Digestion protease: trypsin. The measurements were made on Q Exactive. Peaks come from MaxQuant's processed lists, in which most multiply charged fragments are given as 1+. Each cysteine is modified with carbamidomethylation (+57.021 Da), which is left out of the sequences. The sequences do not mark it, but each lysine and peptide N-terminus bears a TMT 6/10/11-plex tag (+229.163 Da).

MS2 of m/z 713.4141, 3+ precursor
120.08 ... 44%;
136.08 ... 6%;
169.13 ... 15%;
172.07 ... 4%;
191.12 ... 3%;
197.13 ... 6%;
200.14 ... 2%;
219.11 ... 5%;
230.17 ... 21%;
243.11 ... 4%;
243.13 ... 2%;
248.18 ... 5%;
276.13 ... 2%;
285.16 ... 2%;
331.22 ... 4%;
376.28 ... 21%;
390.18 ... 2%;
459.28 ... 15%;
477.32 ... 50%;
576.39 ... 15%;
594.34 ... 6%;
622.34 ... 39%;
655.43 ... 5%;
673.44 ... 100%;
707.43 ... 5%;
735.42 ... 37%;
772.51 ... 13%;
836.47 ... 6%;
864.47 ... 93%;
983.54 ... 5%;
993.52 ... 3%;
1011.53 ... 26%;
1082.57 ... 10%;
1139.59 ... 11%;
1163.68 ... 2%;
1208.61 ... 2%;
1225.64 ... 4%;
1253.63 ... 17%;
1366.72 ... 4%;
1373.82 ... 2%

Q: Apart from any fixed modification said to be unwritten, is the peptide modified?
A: Negative.

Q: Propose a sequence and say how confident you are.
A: TQYLEFAGNIVPVTK
ID confidence: near certain, 99%

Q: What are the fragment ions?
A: {"376.28": "y1", "477.32": "y2", "576.39": "y3", "673.44": "y4", "772.51": "y5", "331.22": "b1", "459.28": "b2", "622.34": "b3", "735.42": "b4", "864.47": "b5", "1011.53": "b6", "1082.57": "b7", "1139.59": "b8", "1253.63": "b9", "1366.72": "b10", "655.43": "y4-H2O", "993.52": "b6-H2O", "594.34": "a3", "707.43": "a4", "836.47": "a5", "983.54": "a6", "1225.64": "a9", "169.13": "int VP-CO", "172.07": "int GN", "191.12": "int FA-CO", "197.13": "int VP", "219.11": "int FA", "243.11": "int AGN", "243.13": "int LE", "276.13": "int FAG", "285.16": "int GNI", "390.18": "int FAGN", "120.08": "imm. F", "136.08": "imm. Y", "230.17": "whole tag"}

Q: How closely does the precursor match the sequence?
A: Compared with the calculated m/z (713.4136), the error amounts to +0.7 ppm.

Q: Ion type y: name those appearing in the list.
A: y1, y2, y3, y4 and y5.

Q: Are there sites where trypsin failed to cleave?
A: Missed cleavages: none.